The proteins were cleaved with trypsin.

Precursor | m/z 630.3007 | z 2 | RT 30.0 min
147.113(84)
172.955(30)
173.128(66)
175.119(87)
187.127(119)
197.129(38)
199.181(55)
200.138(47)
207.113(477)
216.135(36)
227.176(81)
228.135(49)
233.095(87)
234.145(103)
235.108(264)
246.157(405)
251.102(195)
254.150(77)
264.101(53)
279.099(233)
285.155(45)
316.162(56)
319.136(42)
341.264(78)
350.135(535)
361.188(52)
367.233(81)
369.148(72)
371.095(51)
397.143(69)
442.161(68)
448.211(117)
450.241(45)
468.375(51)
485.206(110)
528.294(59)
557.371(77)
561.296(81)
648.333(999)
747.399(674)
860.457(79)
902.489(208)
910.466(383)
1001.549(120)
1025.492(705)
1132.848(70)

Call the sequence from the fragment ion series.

At charge 2+, a precursor m/z of 630.3007 gives a neutral mass of 1258.587 Da.

Here is the y series, read from the C-terminus and starting from water plus a proton (19.018):
y1 175.119: +156.101 = R
y2 246.157: +71.038 = A
y3 361.188: +115.031 = D
y4 448.211: +87.023 = S
y5 561.296: +113.085 = L/I
y6 648.333: +87.037 = S
y7 747.399: +99.066 = V
y8 910.466: +163.067 = Y
y9 1025.492: +115.026 = D
Last y ion to MH+: 234.10 = perhaps A + Y, or F + S, or H + P (order unknown)

Beginning at a proton (1.007), read the b ions from the N-terminus:
b2 235.108: +234.101 = perhaps A + Y, or F + S, or H + P (order unknown)
b3 350.135: +115.027 = D

Combined: <gap 234.101>DYVSLSDAR. These steps give only the mass of each gap. Each L may be isoleucine.

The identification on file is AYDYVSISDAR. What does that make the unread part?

AY accounts for the 234.101 gap (calc. 234.100).
The peptide's calculated mass is 1258.583 Da.

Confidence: 99%
Annotated peaks:
mz,ion
175.119,y1
207.113,a2
235.108,b2
246.157,y2
251.102,int. YD-CO
279.099,int. YD
350.135,b3
361.188,y3
442.161,int. YDY
448.211,y4
561.296,y5
648.333,y6
747.399,y7
910.466,y8
1025.492,y9